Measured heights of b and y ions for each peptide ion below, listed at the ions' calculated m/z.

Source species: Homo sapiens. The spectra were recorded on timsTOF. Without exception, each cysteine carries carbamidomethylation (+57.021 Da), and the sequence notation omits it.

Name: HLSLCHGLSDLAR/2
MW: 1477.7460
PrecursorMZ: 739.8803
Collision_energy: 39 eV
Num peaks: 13
251.150 61 b2
338.182 58 b3
359.240 93 y3
451.266 100 b4
474.267 56 y4
561.299 59 y5
611.297 28 b5
731.405 62 y7
868.464 79 y8
918.461 71 b8
1028.494 35 y9
1120.520 58 b10
1228.610 81 y11

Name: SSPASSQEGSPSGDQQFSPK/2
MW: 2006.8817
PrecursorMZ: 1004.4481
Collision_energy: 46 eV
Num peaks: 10
478.266 64 y4
606.325 95 y5
734.383 77 y6
774.326 40 b8
831.348 38 b9
849.410 56 y7
918.380 13 b10
1090.516 100 y10
1234.570 56 y12
1665.735 44 y16

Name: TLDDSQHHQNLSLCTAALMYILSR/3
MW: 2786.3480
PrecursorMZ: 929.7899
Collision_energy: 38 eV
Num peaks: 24
532.225 26 b5
588.755 31 b10++
645.297 42 b11++
651.382 27 y5
688.813 49 b12++
745.355 39 b13++
782.423 48 y6
797.342 35 b7
806.433 25 y14++
825.370 41 b14++
895.507 45 y7
911.413 36 b16++
927.484 22 y16++
934.401 25 b8
946.931 42 b17++
966.544 35 y8
1003.473 40 b18++
1037.581 22 y9
1062.460 30 b9
1068.994 27 b19++
1138.629 34 y10
1150.525 100 b20++
1207.067 40 b21++
1298.660 37 y11

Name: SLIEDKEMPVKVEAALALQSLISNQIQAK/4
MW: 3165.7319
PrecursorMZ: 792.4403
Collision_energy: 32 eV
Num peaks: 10
459.293 64 y4
587.351 58 y5
671.888 45 y12++
701.394 47 y6
788.426 100 y7
877.474 47 b16++
901.510 16 y8
912.992 71 b17++
946.455 62 b8
1101.626 19 y10

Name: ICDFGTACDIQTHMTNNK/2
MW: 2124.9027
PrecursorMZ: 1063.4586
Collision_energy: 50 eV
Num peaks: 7
389.149 75 b3
476.246 69 y4
593.239 50 b5
607.287 42 y5
744.346 100 y6
765.324 47 b7
925.354 53 b8